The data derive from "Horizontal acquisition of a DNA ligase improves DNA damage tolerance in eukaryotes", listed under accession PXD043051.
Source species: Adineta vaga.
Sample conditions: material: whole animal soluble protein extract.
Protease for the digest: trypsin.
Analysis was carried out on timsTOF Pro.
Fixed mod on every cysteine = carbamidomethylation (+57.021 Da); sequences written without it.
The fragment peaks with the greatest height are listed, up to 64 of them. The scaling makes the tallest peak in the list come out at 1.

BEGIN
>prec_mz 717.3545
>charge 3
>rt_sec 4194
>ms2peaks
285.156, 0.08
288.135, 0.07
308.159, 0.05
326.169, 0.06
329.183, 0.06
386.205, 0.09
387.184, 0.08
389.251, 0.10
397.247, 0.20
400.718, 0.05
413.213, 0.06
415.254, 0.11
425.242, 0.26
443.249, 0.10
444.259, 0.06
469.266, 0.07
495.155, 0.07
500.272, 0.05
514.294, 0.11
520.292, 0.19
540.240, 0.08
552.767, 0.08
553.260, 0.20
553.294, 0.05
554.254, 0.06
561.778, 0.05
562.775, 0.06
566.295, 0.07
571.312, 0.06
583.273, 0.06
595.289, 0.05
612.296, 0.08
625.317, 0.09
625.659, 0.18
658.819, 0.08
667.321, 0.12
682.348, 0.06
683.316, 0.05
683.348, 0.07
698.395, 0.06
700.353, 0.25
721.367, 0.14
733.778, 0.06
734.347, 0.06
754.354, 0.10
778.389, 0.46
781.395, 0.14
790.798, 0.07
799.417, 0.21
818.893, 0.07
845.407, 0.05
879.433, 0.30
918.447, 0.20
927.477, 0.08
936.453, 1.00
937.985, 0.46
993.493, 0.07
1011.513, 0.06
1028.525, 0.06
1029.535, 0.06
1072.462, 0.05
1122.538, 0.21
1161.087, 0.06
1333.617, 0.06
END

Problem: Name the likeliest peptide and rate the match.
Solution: ETLVAEGVQTWGTGSNMITR
Probability correct: 99%

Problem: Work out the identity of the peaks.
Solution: 285.156 int. GVQ, 288.135 int. TW, 326.169 b_3-H2O, 329.183 int. VQT, 386.205 int. GVQT, 389.251 y_3, 415.254 a_4, 425.242 b_4-H2O, 443.249 b_4, 514.294 b_5, 520.292 y_4, 552.767 y_10-H2O++, 553.260 y_10-NH3++, 561.778 y_10++, 612.296 y_11++, 625.317 b_6-H2O, 667.321 y_12-H2O++, 682.348 b_7-H2O, 700.353 b_7, 721.367 y_6, 778.389 y_7, 799.417 b_8, 818.893 y_15++, 845.407 y_16-H2O++, 879.433 y_8, 918.447 y_9-H2O, 927.477 b_9, 936.453 y_9, 1011.513 b_10-NH3, 1028.525 b_10, 1029.535 b_10 13C, 1122.538 y_10, 1333.617 y_12-H2O

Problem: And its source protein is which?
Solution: Uncharacterized protein (XAT740_LOCUS17889, A0A814NL93, Adineta ricciae), residues 534 to 553; it is shared, with other genes numbering 1.

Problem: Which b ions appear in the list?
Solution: b4, b5, b7, b8, b9 and b10.

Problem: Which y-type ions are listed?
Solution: y3, y4, y6, y7, y8, y9, y10, y11 and y15.